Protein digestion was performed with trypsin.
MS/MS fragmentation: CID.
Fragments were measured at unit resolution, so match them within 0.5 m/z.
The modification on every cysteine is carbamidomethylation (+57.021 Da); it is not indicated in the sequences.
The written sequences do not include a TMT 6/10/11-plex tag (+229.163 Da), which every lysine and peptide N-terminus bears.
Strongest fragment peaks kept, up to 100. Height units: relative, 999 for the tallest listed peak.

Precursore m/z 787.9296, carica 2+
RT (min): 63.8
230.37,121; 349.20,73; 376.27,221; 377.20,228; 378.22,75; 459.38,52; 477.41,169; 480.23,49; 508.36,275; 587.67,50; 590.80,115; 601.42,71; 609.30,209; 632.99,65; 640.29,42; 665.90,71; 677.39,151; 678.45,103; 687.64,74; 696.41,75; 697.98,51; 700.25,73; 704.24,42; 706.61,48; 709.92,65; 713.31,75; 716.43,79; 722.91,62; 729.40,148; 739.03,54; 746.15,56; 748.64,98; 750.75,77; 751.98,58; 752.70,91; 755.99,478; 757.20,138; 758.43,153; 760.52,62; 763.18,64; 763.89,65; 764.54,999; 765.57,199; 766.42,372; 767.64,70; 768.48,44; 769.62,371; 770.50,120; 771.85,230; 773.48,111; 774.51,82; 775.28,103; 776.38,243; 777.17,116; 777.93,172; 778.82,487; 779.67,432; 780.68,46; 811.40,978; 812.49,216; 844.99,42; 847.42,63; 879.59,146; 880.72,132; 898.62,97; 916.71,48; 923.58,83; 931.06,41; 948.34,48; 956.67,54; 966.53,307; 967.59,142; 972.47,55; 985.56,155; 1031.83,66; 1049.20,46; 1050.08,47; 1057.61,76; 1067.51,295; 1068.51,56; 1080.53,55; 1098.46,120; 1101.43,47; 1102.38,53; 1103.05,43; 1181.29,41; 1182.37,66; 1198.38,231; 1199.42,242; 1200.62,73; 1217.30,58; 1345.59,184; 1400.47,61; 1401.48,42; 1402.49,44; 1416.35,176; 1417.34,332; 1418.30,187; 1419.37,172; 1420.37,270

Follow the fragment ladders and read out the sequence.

The neutral mass calculated from the precursor m/z 787.9296 and charge 2+ is 1573.845 Da.

y ladder from the C-terminus, baseline water + proton = 19.018:
y1 376.27: +357.25 = K(+229.16)
y2 477.41: +101.14 = T
y4 677.39: +199.98 = perhaps A + E, or L/I + S, or T + V (order unknown)
y5 764.54: +87.15 = S
y6 879.59: +115.05 = D
y7 966.53: +86.94 = S
y8 1067.51: +100.98 = T
Between the last y ion and the whole peptide (MH+): 507.34 = perhaps D + Y, or F + M, or M + M(+15.99), after taking off the terminal +229.16 (order unknown)

b-ion series, N-terminus onward, starting at 1.007 (a proton):
b1 377.20: +376.19 = F with the terminal +229.16
b2 508.36: +131.16 = M
b3 609.30: +100.94 = T
b4 696.41: +87.11 = S
b5 811.40: +114.99 = D
b7 985.56: +174.16 = perhaps S + S
b8 1098.46: +112.90 = L/I
b9 1199.42: +100.96 = T
The whole peptide (MH+ - H2O) lies 357.42 above the last b ion, matching K(+229.16)

Given the precursor mass, the b ion at 985.56 and the y ion at 677.39 break bonds that are 87.09 apart: S

So the match is FMTSDSSLTK, and its mass works out to 1573.843 Da. Note that the steps do not separate L from I.

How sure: 99%
Identified fragments: 376.27 = y1 | 477.41 = y2 | 677.39 = y4 | 764.54 = y5 | 879.59 = y6 | 966.53 = y7 | 1067.51 = y8 | 377.20 = b1 | 508.36 = b2 | 609.30 = b3 | 696.41 = b4 | 811.40 = b5 | 985.56 = b7 | 1098.46 = b8 | 1199.42 = b9 | 459.38 = y2-H2O | 590.80 = y9-H2O++ | 1080.53 = b8-H2O | 349.20 = a1 | 480.23 = a2 | 778.82 = precursor-H2O++ | 378.22 = b1 iso1 | 765.57 = y5 iso1 | 812.49 = b5 iso1 | 967.59 = y7 iso1 | 1068.51 = y8 iso1 | 1200.62 = b9 iso1